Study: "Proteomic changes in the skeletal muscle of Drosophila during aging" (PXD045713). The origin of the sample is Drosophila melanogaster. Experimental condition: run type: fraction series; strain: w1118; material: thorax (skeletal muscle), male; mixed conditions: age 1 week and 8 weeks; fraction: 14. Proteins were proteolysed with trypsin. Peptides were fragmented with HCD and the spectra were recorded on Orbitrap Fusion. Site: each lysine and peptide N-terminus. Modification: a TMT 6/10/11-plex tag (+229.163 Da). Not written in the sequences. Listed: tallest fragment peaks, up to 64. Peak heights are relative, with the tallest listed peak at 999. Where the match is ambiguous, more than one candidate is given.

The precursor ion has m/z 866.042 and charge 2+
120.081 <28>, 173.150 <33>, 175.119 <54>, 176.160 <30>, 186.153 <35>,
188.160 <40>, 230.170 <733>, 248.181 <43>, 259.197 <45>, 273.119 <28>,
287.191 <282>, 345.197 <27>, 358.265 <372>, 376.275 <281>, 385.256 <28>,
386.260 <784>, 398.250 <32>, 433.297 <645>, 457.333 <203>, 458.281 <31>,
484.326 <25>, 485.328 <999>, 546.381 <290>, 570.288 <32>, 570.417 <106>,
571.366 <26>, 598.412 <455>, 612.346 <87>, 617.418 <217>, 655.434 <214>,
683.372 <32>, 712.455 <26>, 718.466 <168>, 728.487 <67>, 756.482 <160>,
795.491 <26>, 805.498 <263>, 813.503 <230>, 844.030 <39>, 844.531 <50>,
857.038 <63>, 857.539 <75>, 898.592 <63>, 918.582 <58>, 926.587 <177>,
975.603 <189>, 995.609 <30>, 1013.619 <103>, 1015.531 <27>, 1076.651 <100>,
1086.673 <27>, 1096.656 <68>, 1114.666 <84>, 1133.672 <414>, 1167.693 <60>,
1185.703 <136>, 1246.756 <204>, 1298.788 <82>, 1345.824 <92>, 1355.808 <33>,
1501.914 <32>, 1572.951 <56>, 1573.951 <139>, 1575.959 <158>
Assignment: GVVIGTGLSTAIGK
Confidence: 99%
Formula: C72[13C]8H141N17[15N]2O22
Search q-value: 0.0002
Organism: Drosophila melanogaster
Neutral mass: 1730.069 Da
Residues whose order the peaks leave open: none
Ion assignments: 230.170 (tag ion) | 259.197 (a(1)) | 287.191 (b(1)) | 358.265 (a(2)) | 376.275 (y(1)) | 386.260 (b(2)) | 433.297 (y(2)) | 457.333 (a(3)) | 485.328 (b(3)) | 546.381 (y(3)) | 570.417 (a(4)) | 598.412 (b(4)) | 617.418 (y(4)) | 655.434 (b(5)) | 718.466 (y(5)) | 728.487 (a(6)) | 756.482 (b(6)) | 795.491 (b(7)-18) | 805.498 (y(6)) | 813.503 (b(7)) | 857.038 (p-18^2) | 857.539 (p-18^2 iso1) | 898.592 (a(8)) | 918.582 (y(7)) | 926.587 (b(8)) | 975.603 (y(8)) | 995.609 (b(9)-18) | 1013.619 (b(9)) | 1076.651 (y(9)) | 1086.673 (a(10)) | 1096.656 (b(10)-18) | 1114.666 (b(10)) | 1133.672 (y(10)) | 1167.693 (b(11)-18) | 1185.703 (b(11)) | 1246.756 (y(11)) | 1298.788 (b(12)) | 1345.824 (y(12)) | 1355.808 (b(13))